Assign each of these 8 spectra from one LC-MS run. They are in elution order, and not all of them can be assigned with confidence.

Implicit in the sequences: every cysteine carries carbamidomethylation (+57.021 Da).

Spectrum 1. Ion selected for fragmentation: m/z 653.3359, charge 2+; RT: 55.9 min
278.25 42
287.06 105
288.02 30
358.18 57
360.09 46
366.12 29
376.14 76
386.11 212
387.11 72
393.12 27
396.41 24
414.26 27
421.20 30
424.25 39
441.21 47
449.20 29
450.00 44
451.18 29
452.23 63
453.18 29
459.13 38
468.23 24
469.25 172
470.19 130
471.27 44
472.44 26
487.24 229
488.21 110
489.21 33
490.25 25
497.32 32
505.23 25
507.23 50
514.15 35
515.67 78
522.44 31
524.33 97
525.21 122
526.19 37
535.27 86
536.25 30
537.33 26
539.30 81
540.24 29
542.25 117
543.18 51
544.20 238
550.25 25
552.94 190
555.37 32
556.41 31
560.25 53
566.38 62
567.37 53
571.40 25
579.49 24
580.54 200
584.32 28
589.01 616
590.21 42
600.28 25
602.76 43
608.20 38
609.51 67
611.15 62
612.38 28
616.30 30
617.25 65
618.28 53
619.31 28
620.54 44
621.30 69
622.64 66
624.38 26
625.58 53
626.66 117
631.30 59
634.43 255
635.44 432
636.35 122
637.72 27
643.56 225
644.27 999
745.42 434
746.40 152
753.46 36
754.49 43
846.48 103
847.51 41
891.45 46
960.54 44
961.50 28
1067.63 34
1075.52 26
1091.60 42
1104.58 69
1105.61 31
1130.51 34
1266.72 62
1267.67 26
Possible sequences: {"SIGSNTPINM(+15.99)VR as its M+1 isotope": "high, 99%"}
Species: Thermaerobacillus caldiproteolyticus | Residues whose order the peaks leave open: S1-I2, P7-I8, M10-V11
Annotation: y3 at 421.20, b5-H2O at 441.21, b5 at 459.13, y9++ at 524.33, y4 at 535.27, y4 iso1 at 536.25, b6-H2O at 542.25, y10++ at 552.94, b6 at 560.25, y5-NH3 at 631.30, prec-H2O++ at 644.27, y6 at 745.42, y6 iso1 at 746.40, b8-NH3 at 753.46, y7 at 846.48, y7 iso1 at 847.51, y8 at 960.54, y8 iso1 at 961.50, y10 at 1104.58, y10 iso1 at 1105.61, b11 at 1130.51

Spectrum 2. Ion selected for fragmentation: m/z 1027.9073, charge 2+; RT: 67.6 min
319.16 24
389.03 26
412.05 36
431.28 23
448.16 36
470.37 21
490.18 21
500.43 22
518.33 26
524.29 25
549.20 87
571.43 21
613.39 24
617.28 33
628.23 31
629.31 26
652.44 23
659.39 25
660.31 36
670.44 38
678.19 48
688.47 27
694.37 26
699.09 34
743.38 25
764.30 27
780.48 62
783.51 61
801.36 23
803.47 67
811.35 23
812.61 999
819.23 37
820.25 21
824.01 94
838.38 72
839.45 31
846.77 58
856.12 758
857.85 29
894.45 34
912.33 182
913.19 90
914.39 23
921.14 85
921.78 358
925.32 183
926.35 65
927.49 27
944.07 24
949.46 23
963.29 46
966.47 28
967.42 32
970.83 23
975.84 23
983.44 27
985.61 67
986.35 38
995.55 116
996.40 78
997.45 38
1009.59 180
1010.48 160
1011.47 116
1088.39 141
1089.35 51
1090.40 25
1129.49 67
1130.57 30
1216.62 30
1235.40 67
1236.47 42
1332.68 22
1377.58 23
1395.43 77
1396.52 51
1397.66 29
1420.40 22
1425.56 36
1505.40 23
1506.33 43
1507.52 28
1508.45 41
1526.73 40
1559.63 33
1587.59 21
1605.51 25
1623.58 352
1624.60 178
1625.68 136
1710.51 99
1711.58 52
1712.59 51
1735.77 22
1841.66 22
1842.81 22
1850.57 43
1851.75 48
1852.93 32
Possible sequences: {"IVMSPMCM(+15.99)YSCETEDGK as its M+1 isotope": "high, 99%"}
Species: Thermaerobacillus caldiproteolyticus | Residues whose order the peaks leave open: P5-M6, G16-K17
Annotation: y3 at 319.16, b4 at 431.28, y4 at 448.16, y5 at 549.20, b6 at 659.39, y6-H2O at 660.31, y6 at 678.19, b7-H2O at 801.36, y13++ at 812.61, b7 at 819.23, y7 at 838.38, y7 iso1 at 839.45, y14++ at 856.12, y15-H2O++ at 912.33, y15++ at 921.78, y8 at 925.32, y8 iso1 at 926.35, b8 at 966.47, y16++ at 970.83, y9 at 1088.39, y9 iso1 at 1089.35, b9 at 1129.49, b9 iso1 at 1130.57, y10 at 1235.40, y10 iso1 at 1236.47, y11 at 1395.43, y11 iso1 at 1396.52, y12-H2O at 1508.45, y13-H2O at 1605.51, y13 at 1623.58, y13 iso1 at 1624.60, y14 at 1710.51, y14 iso1 at 1711.58, y15 at 1841.66, y15 iso1 at 1842.81, b15 at 1850.57, b15 iso1 at 1851.75

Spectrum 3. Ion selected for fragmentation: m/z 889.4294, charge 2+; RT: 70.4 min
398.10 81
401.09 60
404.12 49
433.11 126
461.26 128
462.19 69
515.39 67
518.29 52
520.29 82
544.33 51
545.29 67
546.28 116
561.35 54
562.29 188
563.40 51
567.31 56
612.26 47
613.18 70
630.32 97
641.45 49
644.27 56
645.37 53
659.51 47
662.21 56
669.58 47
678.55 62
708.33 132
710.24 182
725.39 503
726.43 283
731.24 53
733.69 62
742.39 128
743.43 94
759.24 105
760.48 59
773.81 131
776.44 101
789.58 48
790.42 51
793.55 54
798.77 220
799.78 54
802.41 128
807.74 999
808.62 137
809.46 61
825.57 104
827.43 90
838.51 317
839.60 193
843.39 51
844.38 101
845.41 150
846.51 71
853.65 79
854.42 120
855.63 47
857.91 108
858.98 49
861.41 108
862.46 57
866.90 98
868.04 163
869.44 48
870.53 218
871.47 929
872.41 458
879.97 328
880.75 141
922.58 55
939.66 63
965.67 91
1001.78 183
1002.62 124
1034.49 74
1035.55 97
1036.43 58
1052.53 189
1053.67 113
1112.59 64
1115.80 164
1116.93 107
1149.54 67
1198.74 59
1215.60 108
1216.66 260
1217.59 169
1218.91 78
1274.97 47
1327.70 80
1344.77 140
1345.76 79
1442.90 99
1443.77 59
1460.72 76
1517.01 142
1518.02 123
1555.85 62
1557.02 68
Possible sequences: {"YPGDQTNYIYTGSIGK as its M+1 isotope": "high, 99%"}
Species: Thermaerobacillus caldiproteolyticus | Residues whose order the peaks leave open: P2-D4, G12-S13, I14-K16
Annotation: b4 at 433.11, y5 at 461.26, y6-NH3 at 545.29, b5 at 561.35, y6 at 562.29, y6 iso1 at 563.40, b6-H2O at 644.27, b6 at 662.21, y7-NH3 at 708.33, y7 at 725.39, y7 iso1 at 726.43, b7-NH3 or y14++ at 759.24, b7 at 776.44, y15++ at 807.74, y8 at 838.51, y8 iso1 at 839.60, prec-H2O++ at 879.97, b9-H2O at 1034.49, b9-NH3 at 1035.55, b9-NH3 iso1 at 1036.43, b9 at 1052.53, b9 iso1 at 1053.67, b10 at 1215.60, y11 at 1216.66, y11 iso1 at 1217.59, y12-NH3 at 1327.70, y12 at 1344.77, b13 at 1460.72, b14-H2O at 1555.85, b14-H2O iso1 at 1557.02

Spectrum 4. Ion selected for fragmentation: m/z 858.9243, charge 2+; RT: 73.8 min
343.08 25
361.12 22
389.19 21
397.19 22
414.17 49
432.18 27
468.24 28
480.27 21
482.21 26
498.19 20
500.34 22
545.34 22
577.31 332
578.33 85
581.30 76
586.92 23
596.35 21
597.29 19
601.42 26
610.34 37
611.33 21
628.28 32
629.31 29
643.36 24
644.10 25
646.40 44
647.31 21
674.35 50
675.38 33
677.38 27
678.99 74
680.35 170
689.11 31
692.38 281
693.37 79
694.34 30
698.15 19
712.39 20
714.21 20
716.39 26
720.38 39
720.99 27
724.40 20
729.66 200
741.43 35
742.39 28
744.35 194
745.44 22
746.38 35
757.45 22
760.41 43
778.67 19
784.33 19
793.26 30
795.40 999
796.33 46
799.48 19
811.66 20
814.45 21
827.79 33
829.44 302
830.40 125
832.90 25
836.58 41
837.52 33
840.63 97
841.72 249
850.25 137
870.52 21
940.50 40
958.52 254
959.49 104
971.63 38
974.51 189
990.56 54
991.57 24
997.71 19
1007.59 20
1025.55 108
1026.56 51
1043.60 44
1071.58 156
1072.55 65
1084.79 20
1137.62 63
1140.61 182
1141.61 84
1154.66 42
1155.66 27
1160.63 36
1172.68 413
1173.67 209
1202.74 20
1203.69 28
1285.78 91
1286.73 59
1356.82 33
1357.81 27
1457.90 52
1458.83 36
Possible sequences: {"MQTAITLEHN(+0.98)GMTLR": "high, 98%"}
Species: Thermaerobacillus caldiproteolyticus | Residues whose order the peaks leave open: M1-Q2, G11-R15
Annotation: b3 at 361.12, b4-H2O at 414.17, b4 at 432.18, b5 at 545.34, y5 at 577.31, y5 iso1 at 578.33, b6-H2O at 628.28, y11++ at 643.36, b6 at 646.40, b6 iso1 at 647.31, y6-H2O at 674.35, y6 at 692.38, y6 iso1 at 693.37, y13++ at 729.66, b7-H2O at 741.43, y7 at 829.44, y7 iso1 at 830.40, prec-H2O++ at 850.25, b8-H2O at 870.52, y8-H2O at 940.50, y8 at 958.52, y8 iso1 at 959.49, b9-H2O at 1007.59, b9 at 1025.55, b9 iso1 at 1026.56, y9 at 1071.58, y9 iso1 at 1072.55, b10 at 1140.61, b10 iso1 at 1141.61, y10-H2O at 1154.66, y10 at 1172.68, y10 iso1 at 1173.67, y11 at 1285.78, y11 iso1 at 1286.73, y12 at 1356.82, y12 iso1 at 1357.81

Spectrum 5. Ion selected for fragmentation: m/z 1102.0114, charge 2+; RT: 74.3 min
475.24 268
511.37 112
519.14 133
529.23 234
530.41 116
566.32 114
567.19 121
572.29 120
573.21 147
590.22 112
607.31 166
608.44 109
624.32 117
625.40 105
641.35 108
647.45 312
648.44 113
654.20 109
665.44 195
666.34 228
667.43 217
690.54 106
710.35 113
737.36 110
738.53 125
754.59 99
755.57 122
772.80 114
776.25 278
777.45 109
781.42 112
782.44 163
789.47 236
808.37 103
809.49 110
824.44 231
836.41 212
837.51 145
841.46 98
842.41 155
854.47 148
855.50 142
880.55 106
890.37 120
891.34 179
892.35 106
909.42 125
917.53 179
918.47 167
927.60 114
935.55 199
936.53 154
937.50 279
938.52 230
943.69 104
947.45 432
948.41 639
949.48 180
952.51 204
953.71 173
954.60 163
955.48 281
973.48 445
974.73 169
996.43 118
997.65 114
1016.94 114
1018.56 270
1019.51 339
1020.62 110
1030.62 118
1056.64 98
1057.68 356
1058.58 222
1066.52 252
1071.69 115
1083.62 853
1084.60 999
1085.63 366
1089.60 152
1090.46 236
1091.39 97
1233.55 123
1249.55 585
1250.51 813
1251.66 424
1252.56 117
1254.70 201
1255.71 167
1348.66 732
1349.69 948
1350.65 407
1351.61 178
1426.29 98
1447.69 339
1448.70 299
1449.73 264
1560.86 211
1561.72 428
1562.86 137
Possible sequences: {"AVENN(+0.98)ILVVCAAGNEGDGNER as its M+1 isotope": "low, 40%", "AVEN(+0.98)NILVVCAAGNEGDGNER as its M+1 isotope": "very low, 30%", "AVENNILVVCAAGN(+0.98)EGDGNER as its M+1 isotope": "very low, 20%"}
Species: Thermaerobacillus caldiproteolyticus
Annotation (best match): y4 at 475.24, b5-H2O at 511.37, b5 at 529.23, y5-H2O at 572.29, y5 at 590.22, b6-H2O at 624.32, y6 at 647.45, y6 iso1 at 648.44, b7-H2O at 737.36, b7 at 755.57, y7 at 776.25, y7 iso1 at 777.45, b8-H2O at 836.41, b8 at 854.47, y8 at 890.37, b9-H2O at 935.55, y9 at 947.45, y10 at 1018.56, y11 at 1089.60, y12 at 1249.55, y13 at 1348.66, y14 at 1447.69, y14 iso1 at 1448.70, y15 at 1560.86

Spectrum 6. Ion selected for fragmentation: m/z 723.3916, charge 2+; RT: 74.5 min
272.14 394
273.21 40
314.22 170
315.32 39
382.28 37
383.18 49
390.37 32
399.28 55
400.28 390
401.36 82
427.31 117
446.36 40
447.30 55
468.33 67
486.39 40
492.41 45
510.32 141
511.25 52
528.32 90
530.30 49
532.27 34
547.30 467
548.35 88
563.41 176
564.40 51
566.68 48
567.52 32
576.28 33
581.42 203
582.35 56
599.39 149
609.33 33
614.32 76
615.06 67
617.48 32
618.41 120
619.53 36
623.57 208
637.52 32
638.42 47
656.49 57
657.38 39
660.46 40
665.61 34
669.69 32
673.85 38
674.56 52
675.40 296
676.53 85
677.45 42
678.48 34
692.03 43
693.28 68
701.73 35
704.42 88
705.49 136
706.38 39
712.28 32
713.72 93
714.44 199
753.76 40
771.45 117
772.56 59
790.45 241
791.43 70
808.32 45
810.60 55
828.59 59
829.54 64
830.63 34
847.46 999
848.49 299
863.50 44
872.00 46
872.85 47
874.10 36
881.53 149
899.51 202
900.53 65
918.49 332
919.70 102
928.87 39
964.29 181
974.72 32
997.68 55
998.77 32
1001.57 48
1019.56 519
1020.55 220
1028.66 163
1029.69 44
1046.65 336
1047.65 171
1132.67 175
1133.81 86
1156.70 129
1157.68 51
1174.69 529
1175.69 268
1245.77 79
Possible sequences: {"TVIITAGN(+0.98)GAFQPR": "high, 99%"}
Species: Thermaerobacillus caldiproteolyticus | Residues whose order the peaks leave open: T1-V2, P13-R14
Annotation: y2 at 272.14, b3 at 314.22, y3-H2O at 382.28, a4 at 399.28, y3 at 400.28, y3 iso1 at 401.36, b4 at 427.31, b5-H2O at 510.32, b5-H2O iso1 at 511.25, b5 at 528.32, y4-NH3 at 530.30, y4 at 547.30, y4 iso1 at 548.35, b6-H2O at 581.42, b6-H2O iso1 at 582.35, b6 at 599.39, y5 at 618.41, y5 iso1 at 619.53, y12++ at 623.57, b7-H2O at 638.42, b7 at 656.49, y6 at 675.40, y6 iso1 at 676.53, prec-H2O++ at 714.44, b8 at 771.45, b8 iso1 at 772.56, y7 at 790.45, y7 iso1 at 791.43, b9 at 828.59, y8 at 847.46, y8 iso1 at 848.49, b10-H2O at 881.53, b10 at 899.51, b10 iso1 at 900.53, y9 at 918.49, y10-H2O at 1001.57, y10 at 1019.56, y10 iso1 at 1020.55, b11-H2O at 1028.66, b11 at 1046.65, b11 iso1 at 1047.65, y11 at 1132.67, y11 iso1 at 1133.81, b12-H2O at 1156.70, b12 at 1174.69, b12 iso1 at 1175.69, y12 at 1245.77

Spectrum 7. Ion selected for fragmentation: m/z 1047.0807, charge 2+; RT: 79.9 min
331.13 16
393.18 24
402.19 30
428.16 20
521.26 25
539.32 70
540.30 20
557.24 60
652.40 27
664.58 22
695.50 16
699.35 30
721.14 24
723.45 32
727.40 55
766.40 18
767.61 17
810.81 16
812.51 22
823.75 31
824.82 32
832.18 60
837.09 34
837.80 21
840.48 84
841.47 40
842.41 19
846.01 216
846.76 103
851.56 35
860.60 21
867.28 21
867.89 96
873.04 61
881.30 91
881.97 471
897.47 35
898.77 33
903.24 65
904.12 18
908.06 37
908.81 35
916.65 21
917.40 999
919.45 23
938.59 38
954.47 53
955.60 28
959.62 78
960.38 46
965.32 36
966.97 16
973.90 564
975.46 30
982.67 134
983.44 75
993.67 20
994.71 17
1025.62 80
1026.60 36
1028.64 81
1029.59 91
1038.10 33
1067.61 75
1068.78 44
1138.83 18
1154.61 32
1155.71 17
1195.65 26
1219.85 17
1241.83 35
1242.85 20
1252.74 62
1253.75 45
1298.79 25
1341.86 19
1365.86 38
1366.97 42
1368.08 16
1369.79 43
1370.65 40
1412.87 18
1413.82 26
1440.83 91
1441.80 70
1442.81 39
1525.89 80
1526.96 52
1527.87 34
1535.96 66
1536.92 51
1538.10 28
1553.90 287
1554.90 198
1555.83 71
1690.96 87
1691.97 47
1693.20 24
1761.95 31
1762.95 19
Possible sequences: {"AAREEGILGGISSGAAIHAALK as its M+1 isotope": "high, 99%"}
Species: Thermaerobacillus caldiproteolyticus | Residues whose order the peaks leave open: A1-E4, G6-I7
Annotation: y4 at 402.19, b4 at 428.16, b5 at 557.24, y6 at 652.40, a7 at 699.35, y7 at 723.45, b7 at 727.40, a8 at 812.51, b8 at 840.48, b8 iso1 at 841.47, b18++ at 846.01, y9 at 851.56, b20++ at 917.40, y10 at 938.59, b10 at 954.47, b10 iso1 at 955.60, b21++ at 973.90, y11 at 1025.62, y11 iso1 at 1026.60, b11 at 1067.61, b11 iso1 at 1068.78, b12 at 1154.61, b12 iso1 at 1155.71, y13 at 1195.65, b13 at 1241.83, b13 iso1 at 1242.85, y14 at 1252.74, y14 iso1 at 1253.75, b14 at 1298.79, y15 at 1365.86, b15 at 1369.79, b15 iso1 at 1370.65, b16 at 1440.83, b16 iso1 at 1441.80, a17 at 1525.89, b17 at 1553.90, b17 iso1 at 1554.90, b18 at 1690.96, b18 iso1 at 1691.97, b19 at 1761.95, b19 iso1 at 1762.95

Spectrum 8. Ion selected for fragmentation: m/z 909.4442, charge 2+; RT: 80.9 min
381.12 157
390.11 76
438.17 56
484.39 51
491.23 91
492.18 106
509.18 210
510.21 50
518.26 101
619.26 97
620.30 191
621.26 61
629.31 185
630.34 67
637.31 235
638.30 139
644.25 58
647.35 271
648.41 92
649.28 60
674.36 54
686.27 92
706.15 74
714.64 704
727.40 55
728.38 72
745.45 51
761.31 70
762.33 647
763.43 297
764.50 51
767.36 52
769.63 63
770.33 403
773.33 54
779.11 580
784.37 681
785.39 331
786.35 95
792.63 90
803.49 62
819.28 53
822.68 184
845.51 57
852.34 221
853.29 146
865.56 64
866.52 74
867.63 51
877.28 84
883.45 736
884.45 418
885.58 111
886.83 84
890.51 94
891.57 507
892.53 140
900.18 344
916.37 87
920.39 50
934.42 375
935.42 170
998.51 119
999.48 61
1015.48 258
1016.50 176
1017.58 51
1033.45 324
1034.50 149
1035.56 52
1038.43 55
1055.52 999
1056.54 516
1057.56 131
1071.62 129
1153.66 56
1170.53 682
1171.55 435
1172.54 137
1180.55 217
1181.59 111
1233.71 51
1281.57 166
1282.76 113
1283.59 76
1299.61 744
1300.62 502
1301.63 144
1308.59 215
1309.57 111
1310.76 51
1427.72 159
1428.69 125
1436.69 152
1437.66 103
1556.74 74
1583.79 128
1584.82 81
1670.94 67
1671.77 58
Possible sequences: {"LFEKEDGDVFQQFSK as its M+1 isotope": "high, 99%"}
Species: Thermaerobacillus caldiproteolyticus | Residues whose order the peaks leave open: S14-K15
Annotation: y3 at 381.12, b3 at 390.11, y4-H2O at 491.23, y4-NH3 at 492.18, y4 at 509.18, y4 iso1 at 510.21, b4 at 518.26, y5-H2O or a5 at 619.26, y5-NH3 at 620.30, y5-NH3 iso1 at 621.26, b5-H2O at 629.31, y5 at 637.31, b5 at 647.35, b5 iso1 at 648.41, y12++ at 714.64, b6-NH3 at 745.45, b6 at 762.33, b6 iso1 at 763.43, y6-NH3 at 767.36, y13++ at 779.11, y6 at 784.37, y6 iso1 at 785.39, b7 at 819.28, y14++ at 852.34, y7-H2O at 865.56, y7-NH3 at 866.52, y7-NH3 iso1 at 867.63, y7 at 883.45, y7 iso1 at 884.45, prec-H2O++ at 900.18, b8-H2O at 916.37, b8 at 934.42, b8 iso1 at 935.42, y8 at 998.51, y8 iso1 at 999.48, b9-H2O at 1015.48, b9-H2O iso1 at 1016.50, b9 at 1033.45, b9 iso1 at 1034.50, y9-NH3 at 1038.43, y9 at 1055.52, y9 iso1 at 1056.54, y10 at 1170.53, y10 iso1 at 1171.55, b10 at 1180.55, b10 iso1 at 1181.59, y11-H2O at 1281.57, y11-H2O iso1 at 1282.76, y11 at 1299.61, y11 iso1 at 1300.62, b11 at 1308.59, b11 iso1 at 1309.57, y12 at 1427.72, y12 iso1 at 1428.69, b12 at 1436.69, b12 iso1 at 1437.66, y13 at 1556.74, b13 at 1583.79, b13 iso1 at 1584.82

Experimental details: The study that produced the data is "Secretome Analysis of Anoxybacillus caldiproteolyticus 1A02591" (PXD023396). Sampled organism(s): Thermaerobacillus caldiproteolyticus. Secreted proteases of a thermophilic deep-sea hydrothermal vent bacterium were surveyed to understand its role in organic nitrogen degradation. The strain was grown in casein medium and the culture supernatant proteome was analysed in a single run. Conditions of this sample: strain: 1A02591; material: culture supernatant (secretome); medium: casein medium (0.3% casein, 0.2% yeast extract, artificial seawater, pH 7.5); time: 12 h growth at 55°C; extract: TCA/acetone precipitated proteins, trypsin digest; genome: JAEILW000000000. enzyme=trypsin. Mass spectrometer LTQ Orbitrap Elite, fragmentation CID. Fragments were measured at unit resolution, so match them within 0.5 m/z.